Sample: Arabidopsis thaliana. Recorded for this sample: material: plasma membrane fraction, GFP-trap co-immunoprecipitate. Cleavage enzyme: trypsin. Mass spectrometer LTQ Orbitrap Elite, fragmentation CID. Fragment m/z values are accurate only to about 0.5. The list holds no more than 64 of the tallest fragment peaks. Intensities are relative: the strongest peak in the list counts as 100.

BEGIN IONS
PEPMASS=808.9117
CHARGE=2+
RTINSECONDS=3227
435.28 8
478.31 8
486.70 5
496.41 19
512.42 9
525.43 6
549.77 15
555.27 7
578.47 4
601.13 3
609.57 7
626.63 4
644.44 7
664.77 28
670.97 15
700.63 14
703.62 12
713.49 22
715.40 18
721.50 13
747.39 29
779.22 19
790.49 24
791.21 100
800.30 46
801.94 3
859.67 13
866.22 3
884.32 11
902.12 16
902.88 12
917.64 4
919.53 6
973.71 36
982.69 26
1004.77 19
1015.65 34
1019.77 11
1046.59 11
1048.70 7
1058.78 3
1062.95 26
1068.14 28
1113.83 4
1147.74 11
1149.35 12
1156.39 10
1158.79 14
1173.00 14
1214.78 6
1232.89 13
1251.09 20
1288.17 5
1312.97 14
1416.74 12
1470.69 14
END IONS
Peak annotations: y8 (973.71), b7 (644.44), b8 +A (715.40), b10 +TT (917.64), b14 (1470.69), y3-NH3 (435.28), y7-H2O (884.32), b6-H2O (555.27), b12-H2O (1147.74), precursor-H2O++ (800.30)
Best candidate: GITITSAATTTFW[+3.9949]DK - 40%; or another sequence or form - 60%